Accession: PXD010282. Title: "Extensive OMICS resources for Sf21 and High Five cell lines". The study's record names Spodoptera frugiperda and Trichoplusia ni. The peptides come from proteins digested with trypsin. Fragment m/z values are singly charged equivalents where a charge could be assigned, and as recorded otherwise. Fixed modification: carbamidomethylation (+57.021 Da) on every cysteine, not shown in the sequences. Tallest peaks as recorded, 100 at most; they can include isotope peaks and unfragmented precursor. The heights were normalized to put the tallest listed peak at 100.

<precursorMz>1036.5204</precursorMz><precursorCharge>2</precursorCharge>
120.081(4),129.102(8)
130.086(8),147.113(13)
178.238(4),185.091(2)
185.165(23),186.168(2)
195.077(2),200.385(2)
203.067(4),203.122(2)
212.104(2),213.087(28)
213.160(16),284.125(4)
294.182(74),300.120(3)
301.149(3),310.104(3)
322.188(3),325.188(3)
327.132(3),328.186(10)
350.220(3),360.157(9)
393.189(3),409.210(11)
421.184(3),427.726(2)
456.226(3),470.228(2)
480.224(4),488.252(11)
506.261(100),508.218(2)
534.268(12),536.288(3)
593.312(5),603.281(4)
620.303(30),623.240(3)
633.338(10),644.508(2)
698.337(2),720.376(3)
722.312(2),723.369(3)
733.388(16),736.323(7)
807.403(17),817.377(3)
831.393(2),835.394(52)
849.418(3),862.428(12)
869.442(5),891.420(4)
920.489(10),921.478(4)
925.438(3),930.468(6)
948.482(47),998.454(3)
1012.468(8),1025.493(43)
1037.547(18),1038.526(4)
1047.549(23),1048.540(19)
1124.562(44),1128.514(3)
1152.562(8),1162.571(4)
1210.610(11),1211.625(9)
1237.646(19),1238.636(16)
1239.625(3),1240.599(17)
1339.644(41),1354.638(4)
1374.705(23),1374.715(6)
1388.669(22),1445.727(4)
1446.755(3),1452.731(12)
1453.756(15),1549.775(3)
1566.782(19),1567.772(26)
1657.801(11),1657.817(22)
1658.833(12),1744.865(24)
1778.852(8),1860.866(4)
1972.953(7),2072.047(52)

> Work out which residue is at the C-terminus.
It is lysine (K).

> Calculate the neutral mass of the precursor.
Multiplying (m/z − 1.00728) by 2 gives a neutral mass of 2071.026 Da.

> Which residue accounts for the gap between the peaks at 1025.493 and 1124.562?
The spacing comes out at 99.069. That corresponds to valine (V), residue mass 99.068.

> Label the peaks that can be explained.
120.08 immonium F | 129.10 y1-H2O | 130.09 y1-NH3 | 147.11 y1 | 185.09 int SP | 185.17 a2 | 186.17 a2 isotope | 203.07 int DS | 212.10 int NP | 213.09 int PD | 213.16 b2 | 284.13 int PDA | 294.18 y2 | 300.12 int DSP | 322.19 int AHL | 325.19 int LNP | 327.13 int NPD | 328.19 b3 | 350.22 int HLV | 360.16 int PDF | 409.21 y3 | 421.18 int PDAH | 488.25 y4-H2O | 506.26 y4 | 534.27 int PDAHL | 603.28 y5-NH3 | 620.30 y5 | 633.34 int PDAHLV | 698.34 b7 | 723.37 y12++ | 733.39 y6 | 807.40 a8 | 817.38 b8-H2O | 835.39 b8 | 862.43 y7 | 920.49 a9 | 930.47 b9-H2O | 948.48 b9 | 1025.49 y8 | 1047.55 b10 | 1124.56 y9 | 1210.61 b11 | 1237.65 y10 | 1339.64 b12 | 1374.71 y11 | 1445.73 y12 | 1452.73 b13 | 1549.78 b14-NH3 | 1566.78 b14 | 1567.77 b14 isotope | 1657.82 y14 | 1658.83 y14 isotope | 1744.87 y15 | 1778.85 b16 | 1972.95 y17

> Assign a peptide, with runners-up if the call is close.
VLDSPDAHLVYELNPDFK (prob. 0.99)